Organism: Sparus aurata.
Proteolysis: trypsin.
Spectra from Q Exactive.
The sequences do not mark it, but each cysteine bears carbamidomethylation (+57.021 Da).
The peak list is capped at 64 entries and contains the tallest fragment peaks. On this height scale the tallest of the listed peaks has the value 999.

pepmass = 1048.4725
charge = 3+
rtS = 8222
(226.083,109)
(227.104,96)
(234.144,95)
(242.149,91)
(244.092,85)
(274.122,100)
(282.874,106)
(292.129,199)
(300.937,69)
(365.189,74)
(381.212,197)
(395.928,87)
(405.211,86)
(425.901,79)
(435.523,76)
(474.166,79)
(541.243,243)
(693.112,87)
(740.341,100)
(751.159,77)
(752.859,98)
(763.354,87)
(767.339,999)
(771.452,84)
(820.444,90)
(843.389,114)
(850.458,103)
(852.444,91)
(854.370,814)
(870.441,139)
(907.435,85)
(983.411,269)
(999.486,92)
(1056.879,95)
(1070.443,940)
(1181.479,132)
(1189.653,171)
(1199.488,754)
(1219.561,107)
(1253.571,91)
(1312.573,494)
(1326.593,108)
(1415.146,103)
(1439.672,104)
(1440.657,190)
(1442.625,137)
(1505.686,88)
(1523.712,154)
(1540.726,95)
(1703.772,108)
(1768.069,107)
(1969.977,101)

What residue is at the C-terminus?
K, that is, lysine.

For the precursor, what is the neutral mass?
The value is 3142.396 Da, the product of (m/z − 1.00728) and 3.

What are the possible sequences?
1. SVENCVCILHNLTYQLESESPECFSK (near certain, 99%)

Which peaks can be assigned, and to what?
226.08 = internal EN-H2O | 227.10 = internal PE | 234.14 = y2 | 242.15 = internal QL | 244.09 = internal EN | 274.12 = internal CI | 292.13 = internal YQ | 381.21 = y3 | 405.21 = internal YQL | 474.17 = internal SPEC | 541.24 = y4 | 767.34 = y6 | 843.39 = b14-H2O++ | 854.37 = y7 | 983.41 = y8 | 1070.44 = y9 | 1181.48 = y10-H2O | 1199.49 = y10 | 1219.56 = y20-NH3++ | 1312.57 = y11 | 1326.59 = b11 | 1439.67 = b12 | 1523.71 = b13-NH3 | 1540.73 = b13 | 1703.77 = b14

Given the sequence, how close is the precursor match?
Referenced to the computed m/z of 1048.4755, the error is -2.8 ppm.

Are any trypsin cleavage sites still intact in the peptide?
None were missed.

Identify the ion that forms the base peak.
The signal at m/z 767.339 corresponds to y6, namely the last 6 residues (PECFSK), charge 1+.

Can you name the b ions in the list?
b11, b12, b13 and b14.